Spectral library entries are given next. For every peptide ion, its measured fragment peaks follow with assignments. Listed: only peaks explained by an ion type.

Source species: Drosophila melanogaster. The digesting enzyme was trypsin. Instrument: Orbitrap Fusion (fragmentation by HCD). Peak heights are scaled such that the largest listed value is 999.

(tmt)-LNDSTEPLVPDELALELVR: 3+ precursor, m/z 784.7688
175.119 [102] (y1)
183.149 [195] (internal PL-CO)
185.092 [56] (internal PD-CO)
211.144 [143] (internal PL)
213.087 [200] (internal PD)
230.170 [210] (cleaved tag)
243.133 [45] (internal EL)
315.259 [46] (a1)
342.128 [204] (internal PDE)
343.254 [100] (b1)
387.271 [81] (y3)
455.213 [65] (internal PDEL)
457.296 [58] (b2)
516.313 [65] (y4)
526.250 [79] (internal PDELA)
544.327 [42] (a3)
572.324 [233] (b3)
629.397 [101] (y5)
639.334 [45] (internal PDELAL)
659.356 [121] (b4)
700.434 [222] (y6)
732.408 [61] (a5)
742.391 [123] (b5-H2O)
760.403 [209] (b5)
813.518 [160] (y7)
861.451 [131] (a6)
871.435 [77] (b6-H2O)
889.445 [999] (b6)
942.560 [218] (y8)
986.498 [124] (b7)
1057.587 [203] (y9)
1071.585 [110] (a8)
1099.580 [328] (b8)
1154.639 [976] (y10)
1198.651 [101] (b9)
1253.705 [39] (y11)
Assignment confidence: 99%

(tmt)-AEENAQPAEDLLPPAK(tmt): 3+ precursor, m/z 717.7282
141.102 [68] (internal PA-CO)
169.097 [135] (internal PA)
201.087 [36] (internal AE)
201.123 [36] (internal DL-CO)
229.118 [40] (internal DL)
230.170 [270] (cleaved tag)
245.077 [31] (internal ED)
272.686 [162] (y3 2+)
298.139 [120] (internal PAE)
301.207 [41] (b1)
316.113 [38] (internal AED)
321.212 [226] (y4 2+)
376.275 [262] (y1)
413.166 [542] (internal PAED)
430.250 [67] (b2)
447.312 [156] (y2)
526.250 [38] (internal PAEDL)
544.365 [496] (y3)
559.292 [97] (b3)
641.418 [999] (y4)
673.335 [252] (b4)
744.372 [294] (b5)
754.502 [46] (y5)
844.436 [176] (a6)
855.403 [35] (b6-NH3)
872.431 [880] (b6)
1040.521 [24] (b8)
1284.590 [115] (b10)
Assignment confidence: 99%

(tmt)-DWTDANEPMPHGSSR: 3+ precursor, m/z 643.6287
175.119 [70] (y1)
186.087 [43] (internal AN)
195.087 [33] (internal HG)
201.105 [104] (internal PM-CO)
207.124 [72] (internal PH-CO)
226.082 [40] (internal NE-H2O)
229.100 [45] (internal PM)
230.170 [84] (cleaved tag)
235.119 [197] (internal PH)
244.092 [38] (internal NE)
262.151 [22] (y2)
272.135 [270] (y5 2+)
292.140 [24] (internal PHG)
311.656 [66] (y6-H2O 2+)
320.661 [173] (y6 2+)
345.197 [190] (b1)
349.182 [32] (y3)
386.179 [22] (y7 2+)
406.204 [341] (y4)
490.224 [22] (y9-H2O 2+)
503.281 [49] (a2)
526.236 [51] (y5-NH3)
531.276 [170] (b2)
543.263 [209] (y5)
604.329 [31] (a3)
614.313 [74] (b3-H2O)
622.305 [63] (y6-H2O)
623.288 [101] (y6-NH3)
632.324 [158] (b3)
640.315 [937] (y6)
729.340 [43] (b4-H2O)
747.350 [999] (b4)
771.356 [143] (y7)
790.393 [39] (a5)
818.388 [450] (b5)
850.399 [32] (y8-H2O)
851.381 [39] (y8-NH3)
868.409 [583] (y8)
904.436 [95] (a6)
932.431 [411] (b6)
979.441 [33] (y9-H2O)
997.451 [34] (y9)
1033.478 [108] (a7)
1044.447 [51] (b7-NH3)
1061.473 [272] (b7)
1158.525 [28] (b8)
Assignment confidence: 99%

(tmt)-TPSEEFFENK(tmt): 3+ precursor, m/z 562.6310
120.081 [999] (F immonium)
230.170 [404] (cleaved tag)
241.082 [25] (internal EE-H2O)
249.123 [80] (internal EF-CO)
259.092 [19] (internal EE)
277.118 [49] (internal EF)
303.223 [41] (a1)
331.217 [252] (b1)
376.275 [342] (y1)
443.176 [28] (internal PSEE)
473.292 [91] (y2-NH3)
487.307 [31] (a3)
490.318 [512] (y2)
497.292 [62] (b3-H2O)
515.302 [134] (b3)
601.350 [115] (y3-H2O)
602.334 [55] (y3-NH3)
616.350 [89] (a4)
619.361 [435] (y3)
626.334 [26] (b4-H2O)
644.345 [353] (b4)
745.392 [214] (a5)
749.400 [18] (y4-NH3)
755.377 [35] (b5-H2O)
766.429 [182] (y4)
773.387 [874] (b5)
892.461 [143] (a6)
913.498 [23] (y5)
920.456 [270] (b6)
Assignment confidence: 99%

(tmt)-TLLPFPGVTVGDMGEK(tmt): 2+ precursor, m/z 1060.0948
120.081 [52] (F immonium)
230.170 [864] (cleaved tag)
303.223 [230] (a1)
331.217 [647] (b1)
376.275 [415] (y1)
416.306 [214] (a2)
444.301 [999] (b2)
529.389 [229] (a3)
557.385 [842] (b3)
562.337 [90] (y3)
693.380 [402] (y4)
773.510 [68] (a5)
801.507 [89] (b5)
865.428 [275] (y6)
964.496 [211] (y7)
1065.544 [126] (y8)
1318.686 [303] (y11)
1562.807 [89] (y13)
Assignment confidence: 99%